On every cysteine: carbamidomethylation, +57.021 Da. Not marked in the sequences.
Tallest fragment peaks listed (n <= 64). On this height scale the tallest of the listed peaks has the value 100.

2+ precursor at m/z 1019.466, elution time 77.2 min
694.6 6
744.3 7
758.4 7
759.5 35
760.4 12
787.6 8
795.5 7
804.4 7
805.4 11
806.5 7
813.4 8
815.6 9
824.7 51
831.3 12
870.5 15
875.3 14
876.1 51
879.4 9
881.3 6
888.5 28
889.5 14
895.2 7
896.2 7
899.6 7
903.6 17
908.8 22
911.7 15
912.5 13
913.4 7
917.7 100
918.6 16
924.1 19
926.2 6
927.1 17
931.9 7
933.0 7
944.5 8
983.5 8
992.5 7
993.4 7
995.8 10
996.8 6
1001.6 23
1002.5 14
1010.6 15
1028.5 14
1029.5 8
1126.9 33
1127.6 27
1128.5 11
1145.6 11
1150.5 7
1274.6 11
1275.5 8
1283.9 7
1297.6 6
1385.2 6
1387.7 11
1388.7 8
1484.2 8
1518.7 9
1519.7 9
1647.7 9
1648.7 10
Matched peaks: y8 (1150.5), y13++ (911.7), b6 (759.5), b7 +E (888.5), b9 +KE (1145.6), b10 +E (1274.6), b11 +L (1387.7), b12 +M (1518.7), b13 +E (1647.7), b14++ +W (917.7), y12-NH3 (1648.7), b7-H2O (870.5), b13++ or y12-H2O++ (824.7), precursor-H2O++ (1010.6), b6 13C (760.4), b7 13C (889.5), b10 13C (1275.5), b11 13C (1388.7), b12 13C (1519.7)
Suggested sequence: SERKEEEKEELMEWW [0.99]
Chemical formula: C89H132N22O31S; Theoretical neutral mass: 2036.9150 Da; Share of listed intensity explained: 42%; Bonds covered: 9 of 14; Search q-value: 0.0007; Residues the ladder does not order: S1-E2, R3-E6, K8-E9

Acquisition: Origin (species): Homo sapiens. Conditions of this sample: method: Orbitrap Fusion Lumos, chymotrypsin digest, CID. The proteins were cleaved with chymotrypsin. Fragmented using CID. Fragments were measured at unit resolution, so match them within 0.5 m/z.